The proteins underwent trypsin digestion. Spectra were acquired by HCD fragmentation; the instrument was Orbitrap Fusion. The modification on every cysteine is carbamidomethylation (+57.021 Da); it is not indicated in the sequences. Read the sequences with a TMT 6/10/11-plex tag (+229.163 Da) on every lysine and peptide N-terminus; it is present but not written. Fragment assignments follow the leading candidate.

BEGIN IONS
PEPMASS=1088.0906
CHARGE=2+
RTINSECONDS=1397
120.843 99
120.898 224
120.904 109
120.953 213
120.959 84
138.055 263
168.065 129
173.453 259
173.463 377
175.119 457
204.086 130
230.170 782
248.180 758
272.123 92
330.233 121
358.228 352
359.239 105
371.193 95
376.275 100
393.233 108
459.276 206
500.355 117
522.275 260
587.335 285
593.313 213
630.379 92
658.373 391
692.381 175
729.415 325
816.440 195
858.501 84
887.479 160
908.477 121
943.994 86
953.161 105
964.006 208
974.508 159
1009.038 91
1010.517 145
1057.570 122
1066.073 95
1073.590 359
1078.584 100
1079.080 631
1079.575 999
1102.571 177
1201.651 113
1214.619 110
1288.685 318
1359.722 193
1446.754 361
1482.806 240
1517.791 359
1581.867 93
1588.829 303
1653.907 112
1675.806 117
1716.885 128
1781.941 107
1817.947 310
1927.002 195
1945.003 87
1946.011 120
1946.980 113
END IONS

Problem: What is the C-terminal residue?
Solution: R, arginine.

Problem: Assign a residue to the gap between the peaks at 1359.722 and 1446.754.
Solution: The residue mass of serine (S) is 87.032, which matches the gap of 87.032.

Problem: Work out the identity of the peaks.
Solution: precursor-NH3++ at 1079.575, whole tag at 230.170, precursor-H2O++ at 1079.080, y1 at 175.119, b4 at 658.373, y15 at 1446.754, y16 at 1517.791, y11 at 1073.590, b1 at 358.228, b5 at 729.415, y13 at 1288.685, y19 at 1817.947, y17 at 1588.829, b3 at 587.335, b2 at 459.276, b6 at 816.440, y14 at 1359.722, b9 at 1102.571, b7 at 887.479, b8 at 974.508, y18 at 1716.885, a1 at 330.233, b16 at 1675.806, y4 at 500.355, y12 at 1201.651, internal-AAEV at 371.193, internal-AAE at 272.123, a4 at 630.379, y8 at 858.501

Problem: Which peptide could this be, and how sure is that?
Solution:
#1 QTQAASASQGSASAAEVLLR (high)